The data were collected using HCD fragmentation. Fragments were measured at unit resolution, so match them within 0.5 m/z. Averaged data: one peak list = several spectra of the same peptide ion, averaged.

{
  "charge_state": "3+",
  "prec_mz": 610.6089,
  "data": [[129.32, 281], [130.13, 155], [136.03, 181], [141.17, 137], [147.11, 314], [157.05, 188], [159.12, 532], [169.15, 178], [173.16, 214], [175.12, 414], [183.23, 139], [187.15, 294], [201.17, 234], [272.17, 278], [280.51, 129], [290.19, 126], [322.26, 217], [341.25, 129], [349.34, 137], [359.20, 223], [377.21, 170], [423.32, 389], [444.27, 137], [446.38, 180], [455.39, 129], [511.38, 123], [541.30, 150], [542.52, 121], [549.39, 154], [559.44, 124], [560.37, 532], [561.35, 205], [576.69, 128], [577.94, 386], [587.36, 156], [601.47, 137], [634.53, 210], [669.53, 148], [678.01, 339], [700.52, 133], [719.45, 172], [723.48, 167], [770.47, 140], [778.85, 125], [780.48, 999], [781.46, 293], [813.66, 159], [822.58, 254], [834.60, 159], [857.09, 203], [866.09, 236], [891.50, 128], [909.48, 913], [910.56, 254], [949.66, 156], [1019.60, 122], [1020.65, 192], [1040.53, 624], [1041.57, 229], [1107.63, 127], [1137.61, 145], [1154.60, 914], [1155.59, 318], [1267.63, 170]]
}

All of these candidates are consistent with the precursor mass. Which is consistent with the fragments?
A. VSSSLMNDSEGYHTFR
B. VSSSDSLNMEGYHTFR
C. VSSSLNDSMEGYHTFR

Chosen: B (VSSSDSLNMEGYHTFR). Number of matched b and y ions: 16 for A, 20 for B and 15 for C.

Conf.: very high, 99%
Annotation:
175.12,y_1
322.26,y_2
423.32,y_3
560.37,y_4
723.48,y_5
780.48,y_6
909.48,y_7
455.39,y_7^2+
1040.53,y_8
1154.60,y_9
577.94,y_9^2+
1267.63,y_10
634.53,y_10^2+
678.01,y_11^2+
778.85,y_13^2+
822.58,y_14^2+
866.09,y_15^2+
187.15,b_2
1107.63,b_11
891.50,y_7-H2O
857.09,y_15-H2O^2+
169.15,b_2-H2O
159.12,a_2
136.03,imm. Y
561.35,y_4 isotope
781.46,y_6 isotope
910.56,y_7 isotope
1041.57,y_8 isotope
1155.59,y_9 isotope